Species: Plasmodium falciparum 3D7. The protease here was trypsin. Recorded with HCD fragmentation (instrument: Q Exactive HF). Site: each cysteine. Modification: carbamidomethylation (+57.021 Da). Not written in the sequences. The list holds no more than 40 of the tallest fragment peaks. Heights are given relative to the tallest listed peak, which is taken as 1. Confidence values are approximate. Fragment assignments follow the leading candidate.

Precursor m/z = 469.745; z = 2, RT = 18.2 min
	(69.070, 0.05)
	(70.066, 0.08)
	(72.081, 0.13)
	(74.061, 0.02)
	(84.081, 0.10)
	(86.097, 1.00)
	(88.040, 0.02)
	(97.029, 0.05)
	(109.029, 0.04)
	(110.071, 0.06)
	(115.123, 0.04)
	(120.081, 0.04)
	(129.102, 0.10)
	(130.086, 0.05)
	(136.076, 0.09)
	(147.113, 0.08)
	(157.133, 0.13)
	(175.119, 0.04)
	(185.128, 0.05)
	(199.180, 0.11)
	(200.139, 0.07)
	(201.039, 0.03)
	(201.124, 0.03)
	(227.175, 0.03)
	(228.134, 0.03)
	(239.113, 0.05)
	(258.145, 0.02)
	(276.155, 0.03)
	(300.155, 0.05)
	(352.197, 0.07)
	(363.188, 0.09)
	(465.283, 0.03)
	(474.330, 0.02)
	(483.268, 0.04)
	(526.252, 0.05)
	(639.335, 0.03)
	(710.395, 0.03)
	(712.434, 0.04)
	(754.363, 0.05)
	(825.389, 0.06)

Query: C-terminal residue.
K, lysine.

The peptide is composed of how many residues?
8 residues.

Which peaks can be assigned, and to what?
m/z 147.113: y1 +K
m/z 276.155: y2 +E
m/z 363.188: y3 +S
m/z 526.252: y4 +Y
m/z 639.335: y5 +L
m/z 754.363: y6 +D
m/z 185.128: b2 +IA
m/z 300.155: b3 +D
m/z 129.102: y1-H2O
m/z 130.086: y1-NH3
m/z 258.145: y2-H2O
m/z 157.133: a2
m/z 84.081: immonium K-NH3
m/z 86.097: immonium L/I
m/z 88.040: immonium D
m/z 136.076: immonium Y

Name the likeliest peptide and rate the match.
#1 IADLYSEK [99%]

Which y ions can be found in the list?
y1, y2, y3, y4, y5 and y6.

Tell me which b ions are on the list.
b2 and b3.